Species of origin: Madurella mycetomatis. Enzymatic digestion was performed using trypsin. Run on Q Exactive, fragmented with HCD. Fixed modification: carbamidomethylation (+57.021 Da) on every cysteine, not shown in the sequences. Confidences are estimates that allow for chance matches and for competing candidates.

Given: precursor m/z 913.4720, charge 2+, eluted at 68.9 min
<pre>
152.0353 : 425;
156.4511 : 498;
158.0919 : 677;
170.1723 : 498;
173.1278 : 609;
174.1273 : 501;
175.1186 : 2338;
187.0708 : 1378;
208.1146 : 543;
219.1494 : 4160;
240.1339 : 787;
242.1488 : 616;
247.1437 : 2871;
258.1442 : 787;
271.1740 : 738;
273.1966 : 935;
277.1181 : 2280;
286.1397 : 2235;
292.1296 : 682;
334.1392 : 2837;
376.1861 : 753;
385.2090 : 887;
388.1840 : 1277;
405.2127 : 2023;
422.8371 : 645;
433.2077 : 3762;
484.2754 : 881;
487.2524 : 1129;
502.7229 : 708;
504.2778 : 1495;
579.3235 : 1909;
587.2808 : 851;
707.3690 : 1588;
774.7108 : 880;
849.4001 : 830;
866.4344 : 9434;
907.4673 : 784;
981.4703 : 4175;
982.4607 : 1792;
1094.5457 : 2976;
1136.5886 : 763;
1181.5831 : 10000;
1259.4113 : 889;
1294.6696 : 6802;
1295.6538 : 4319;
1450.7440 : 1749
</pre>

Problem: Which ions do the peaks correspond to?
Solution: {"y1-17": 158.0919, "y1": 175.1186, "internal-EG": 187.0708, "a2": 219.1494, "internal-QL": 242.1488, "b2": 247.1437, "y2-17": 271.1740, "internal-FE": 277.1181, "internal-EGV": 286.1397, "internal-YQ": 292.1296, "internal-FEG": 334.1392, "b3": 376.1861, "a4": 405.2127, "b4": 433.2077, "y4": 579.3235, "y7": 866.4344, "y8": 981.4703, "y9": 1094.5457, "y10": 1181.5831, "y11": 1294.6696, "y13": 1450.7440}

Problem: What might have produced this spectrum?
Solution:
#1 VFEGVISIDGTEYQLR (99%)

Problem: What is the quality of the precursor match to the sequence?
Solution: Expected m/z 913.4702; deviation +2.0 ppm.